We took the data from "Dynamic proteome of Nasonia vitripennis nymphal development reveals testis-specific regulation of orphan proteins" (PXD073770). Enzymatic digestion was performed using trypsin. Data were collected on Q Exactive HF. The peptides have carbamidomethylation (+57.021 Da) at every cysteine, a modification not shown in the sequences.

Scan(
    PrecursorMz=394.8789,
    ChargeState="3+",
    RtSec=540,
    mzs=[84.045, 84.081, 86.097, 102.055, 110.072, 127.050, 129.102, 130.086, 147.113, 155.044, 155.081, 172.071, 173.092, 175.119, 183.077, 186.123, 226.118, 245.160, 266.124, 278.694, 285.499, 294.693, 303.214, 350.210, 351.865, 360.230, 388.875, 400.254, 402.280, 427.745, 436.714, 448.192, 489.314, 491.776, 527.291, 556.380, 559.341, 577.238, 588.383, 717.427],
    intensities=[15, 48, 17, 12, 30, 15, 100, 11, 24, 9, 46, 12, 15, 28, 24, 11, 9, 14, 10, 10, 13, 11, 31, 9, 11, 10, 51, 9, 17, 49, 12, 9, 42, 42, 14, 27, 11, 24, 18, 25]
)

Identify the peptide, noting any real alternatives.
* EAGAHEVSVKR | very high, 99%

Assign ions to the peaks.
[(84.045, "E-H2O immonium"), (84.081, "K-NH3 immonium"), (102.055, "a1"), (110.072, "H immonium"), (173.092, "a2"), (175.119, "y1"), (183.077, "b2-H2O"), (245.160, "y4++"), (266.124, "int(GAH)"), (294.693, "y5++"), (303.214, "y2"), (350.210, "y6-H2O++"), (351.865, "y10+++"), (388.875, "parent-H2O+++"), (402.280, "y3"), (427.745, "y7++"), (448.192, "b5-H2O"), (489.314, "y4"), (491.776, "y9++"), (527.291, "y10++"), (577.238, "b6-H2O"), (588.383, "y5"), (717.427, "y6")]